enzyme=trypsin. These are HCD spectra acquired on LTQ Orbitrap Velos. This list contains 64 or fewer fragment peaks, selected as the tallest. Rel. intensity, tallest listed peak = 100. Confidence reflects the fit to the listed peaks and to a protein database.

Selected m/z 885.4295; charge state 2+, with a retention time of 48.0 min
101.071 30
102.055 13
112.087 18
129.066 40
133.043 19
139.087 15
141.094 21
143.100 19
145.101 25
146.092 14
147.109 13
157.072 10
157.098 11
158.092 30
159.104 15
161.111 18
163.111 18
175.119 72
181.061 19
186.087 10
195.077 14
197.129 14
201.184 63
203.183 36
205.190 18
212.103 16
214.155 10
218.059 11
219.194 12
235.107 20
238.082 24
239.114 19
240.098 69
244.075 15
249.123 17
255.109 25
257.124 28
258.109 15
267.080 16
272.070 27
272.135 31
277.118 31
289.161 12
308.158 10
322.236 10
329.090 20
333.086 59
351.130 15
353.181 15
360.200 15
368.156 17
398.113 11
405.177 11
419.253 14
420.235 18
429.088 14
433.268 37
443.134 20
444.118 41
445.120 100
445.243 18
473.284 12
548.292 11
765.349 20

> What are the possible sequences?
1. (itraq8)-QC(cam)GDFEQQLANR, 99%

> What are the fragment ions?
175.119: y1
289.161: y2
360.200: y3
473.284: y4
433.268: b1
765.349: b4
158.092: y1-NH3
272.135: y2-NH3
101.071: Q immonium
102.055: E immonium
112.087: R-NH3 immonium
133.043: C(cam) immonium